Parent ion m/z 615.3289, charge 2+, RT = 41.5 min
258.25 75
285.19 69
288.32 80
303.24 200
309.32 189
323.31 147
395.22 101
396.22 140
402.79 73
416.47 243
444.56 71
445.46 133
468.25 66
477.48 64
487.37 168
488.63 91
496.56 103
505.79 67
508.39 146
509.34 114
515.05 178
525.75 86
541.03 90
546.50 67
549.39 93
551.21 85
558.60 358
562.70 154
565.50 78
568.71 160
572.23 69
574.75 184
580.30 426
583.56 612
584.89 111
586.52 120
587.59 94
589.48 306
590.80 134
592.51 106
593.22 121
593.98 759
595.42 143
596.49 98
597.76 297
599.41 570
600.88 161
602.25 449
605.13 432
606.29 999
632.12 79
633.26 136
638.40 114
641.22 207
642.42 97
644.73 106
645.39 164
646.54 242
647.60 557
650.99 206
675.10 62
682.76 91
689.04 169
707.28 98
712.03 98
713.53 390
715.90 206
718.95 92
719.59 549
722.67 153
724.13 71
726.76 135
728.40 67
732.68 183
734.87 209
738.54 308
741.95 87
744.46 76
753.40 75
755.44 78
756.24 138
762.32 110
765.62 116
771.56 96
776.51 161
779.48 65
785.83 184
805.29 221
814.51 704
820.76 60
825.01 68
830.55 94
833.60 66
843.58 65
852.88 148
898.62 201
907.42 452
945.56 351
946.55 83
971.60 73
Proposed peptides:
1) LK(+43.01)DDEVAQLR (80%)
2) (+43.01)-LKDDEVAQLR (10%)
Too few site-determining ions to place the modification firmly.
Species: Mus musculus
Peak annotations (top candidate): 606.29 = prec-H2O++ | 814.51 = b7 | 945.56 = y8 | 416.47 = y3 | 487.37 = y4 or a4 | 586.52 = y5 | 830.55 = y7 | 946.55 = y8 isotope | 288.32 = y2 | 285.19 = b2

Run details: organism=Mus musculus. Proteolysis: trypsin. The peptide ions were fragmented by CID; the mass spectrometer was LTQ Orbitrap Elite. Fragment m/z values are accurate only to about 0.5.